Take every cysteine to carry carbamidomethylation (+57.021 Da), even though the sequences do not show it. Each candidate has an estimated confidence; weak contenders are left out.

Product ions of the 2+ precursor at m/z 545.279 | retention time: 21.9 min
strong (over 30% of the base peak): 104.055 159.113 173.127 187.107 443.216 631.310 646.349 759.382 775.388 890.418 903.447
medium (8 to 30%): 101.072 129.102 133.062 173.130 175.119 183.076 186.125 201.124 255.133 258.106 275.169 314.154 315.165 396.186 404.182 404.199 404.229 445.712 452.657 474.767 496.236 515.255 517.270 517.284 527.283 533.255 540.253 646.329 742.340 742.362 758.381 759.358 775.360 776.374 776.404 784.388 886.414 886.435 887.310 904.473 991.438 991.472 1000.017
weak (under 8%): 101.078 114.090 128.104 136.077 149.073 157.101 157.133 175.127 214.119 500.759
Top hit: SVQELEEAGK
Assignment confidence: 0.99
Mods: none
Share of listed intensity explained: 37%
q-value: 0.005
Residues the ladder does not order: S1-V2, G9-K10
Peak assignments:
- Q immonium, 101.072
- y1-H2O, 129.102
- a2, 159.113
- y2-H2O, 186.125
- b2, 187.107
- int EAG, 258.106
- y3, 275.169
- b3, 315.165
- y8-H2O++, 443.216
- y5-H2O, 515.255
- y5, 533.255
- b5-NH3, 540.253
- y6, 646.349
- y7, 775.388
- y7 M+1, 776.404
- b8, 886.414
- y8, 903.447

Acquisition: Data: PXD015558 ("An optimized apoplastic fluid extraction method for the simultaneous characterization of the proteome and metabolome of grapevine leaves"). The sample was taken from Vitis vinifera. The study optimises a vacuum-infiltration-centrifugation method to extract apoplastic fluid from grapevine leaves for simultaneous proteome and metabolome profiling. Two cultivars, Trincadeira and Regent, were sampled from clonal plants. Proteins were fractionated by 1D gel and digested in-gel. The sample: material: leaf apoplastic fluid; extract: apoplastic proteins, methanol/ammonium acetate precipitated, in-gel trypsin digest. The protease used was trypsin. Analysis was carried out on TripleTOF 6600.